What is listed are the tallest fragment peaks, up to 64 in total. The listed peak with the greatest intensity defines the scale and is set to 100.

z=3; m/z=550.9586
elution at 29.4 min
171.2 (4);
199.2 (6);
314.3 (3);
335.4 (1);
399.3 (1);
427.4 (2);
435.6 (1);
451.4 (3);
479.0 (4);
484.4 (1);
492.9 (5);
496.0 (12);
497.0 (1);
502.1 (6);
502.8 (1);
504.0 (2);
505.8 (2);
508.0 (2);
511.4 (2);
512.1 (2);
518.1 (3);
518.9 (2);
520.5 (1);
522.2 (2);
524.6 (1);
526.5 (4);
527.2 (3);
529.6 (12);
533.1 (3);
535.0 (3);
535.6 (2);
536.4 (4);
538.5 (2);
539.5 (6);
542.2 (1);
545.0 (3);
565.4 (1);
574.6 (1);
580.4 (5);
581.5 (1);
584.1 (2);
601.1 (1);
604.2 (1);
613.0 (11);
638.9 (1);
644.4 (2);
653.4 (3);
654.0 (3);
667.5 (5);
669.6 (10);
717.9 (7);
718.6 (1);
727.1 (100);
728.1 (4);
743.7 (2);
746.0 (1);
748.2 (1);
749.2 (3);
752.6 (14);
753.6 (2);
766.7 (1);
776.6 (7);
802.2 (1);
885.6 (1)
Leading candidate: VVDLMAHM(ox)ASK(tmtpro)E - possible, 55%; VVDLM(ox)AHMASK(tmtpro)E - possible, 40%
The doubt is over which residue is modified.
Protein: Glyceraldehyde-3-phosphate dehydrogenase (GAPDH, P04406) | Measured neutral mass: 1649.854 Da
Identified fragments for the first candidate:
580.4,y2
667.5,y3
613.0,y8 2+
669.6,y9 2+
727.1,y10 2+
776.6,y11 2+
199.2,b2
314.3,b3
492.9,b9 2+
536.4,b10 2+
752.6,b11 2+
496.0,b11-H2O 3+
171.2,a2
581.5,y2 13C

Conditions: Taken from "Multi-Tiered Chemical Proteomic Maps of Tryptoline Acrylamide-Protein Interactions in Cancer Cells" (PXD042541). Sample from Homo sapiens. The study maps protein targets of stereochemically defined, alkyne-tagged tryptoline acrylamide electrophiles (stereoprobes) in human cancer cells. It combines protein-directed and cysteine-directed activity-based protein profiling of compound-treated cells. Each run appears to combine several compound treatments in one multiplexed sample. Conditions of this sample: strain: Ramos; material: cells. Protease for the digest: trypsin. The fragmentation method was CID. Fragments were measured at unit resolution, so match them within 0.5 m/z.